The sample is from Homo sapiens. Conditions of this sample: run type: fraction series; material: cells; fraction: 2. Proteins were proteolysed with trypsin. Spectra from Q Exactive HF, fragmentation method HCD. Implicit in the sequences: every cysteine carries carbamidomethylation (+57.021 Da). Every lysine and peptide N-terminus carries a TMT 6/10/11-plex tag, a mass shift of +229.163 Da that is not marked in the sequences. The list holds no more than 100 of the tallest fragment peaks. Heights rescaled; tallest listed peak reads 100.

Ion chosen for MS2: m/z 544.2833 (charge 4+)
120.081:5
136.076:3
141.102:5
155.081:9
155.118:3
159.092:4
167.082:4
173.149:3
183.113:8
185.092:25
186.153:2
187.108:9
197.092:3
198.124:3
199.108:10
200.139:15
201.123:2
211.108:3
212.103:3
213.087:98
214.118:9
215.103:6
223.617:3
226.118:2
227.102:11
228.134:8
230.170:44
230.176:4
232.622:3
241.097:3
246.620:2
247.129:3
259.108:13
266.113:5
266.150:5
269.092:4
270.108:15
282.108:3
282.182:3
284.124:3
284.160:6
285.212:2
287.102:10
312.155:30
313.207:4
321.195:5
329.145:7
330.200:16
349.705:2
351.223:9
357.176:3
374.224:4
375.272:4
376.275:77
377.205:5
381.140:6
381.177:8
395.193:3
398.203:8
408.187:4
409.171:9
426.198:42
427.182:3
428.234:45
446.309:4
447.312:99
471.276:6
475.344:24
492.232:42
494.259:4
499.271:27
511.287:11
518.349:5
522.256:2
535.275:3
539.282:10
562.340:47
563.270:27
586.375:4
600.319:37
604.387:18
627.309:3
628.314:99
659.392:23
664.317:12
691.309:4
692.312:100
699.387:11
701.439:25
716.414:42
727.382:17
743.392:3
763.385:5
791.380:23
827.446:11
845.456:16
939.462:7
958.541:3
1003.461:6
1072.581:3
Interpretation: M(ox)DAEVPDVNIEGPDAK
Estimated confidence: 0.99
Not ruled out: none
Molecular formula: C87[13C]8H154N20[15N]2O33S; Calculated monoisotopic mass: 2173.0978 Da; Error: +2.9 ppm; Share of listed intensity explained: 64%; Backbone bonds with an ion: 14 of 15; Species: Homo sapiens
Assignments: y1 (376.275); y2 (447.312); y3 (562.340); y4 (659.392); y4++ (330.200); y5 (716.414); y6 (845.456); y7 (958.541); y8 (1072.581); b1 (377.205); b2 (492.232); b3 (563.270); b4 (692.312); b5 (791.380); b7 (1003.461); y4-H2O++ (321.195); y5-NH3 (699.387); y5-H2O++ (349.705); y6-H2O (827.446); b2-CH4SO (428.234); b3-CH4SO (499.271); b4-CH4SO (628.314); b5-CH4SO (727.382); b7-CH4SO (939.462); a3 (535.275); a4 (664.317); a5 (763.385); internal-EGP-H2O (266.113); internal-GPD (270.108); internal-EGP (284.124); internal-VPD (312.155); internal-DVN (329.145); internal-NIE (357.176); internal-PDVN (426.198); internal-PDVNI (539.282); whole tag (230.170)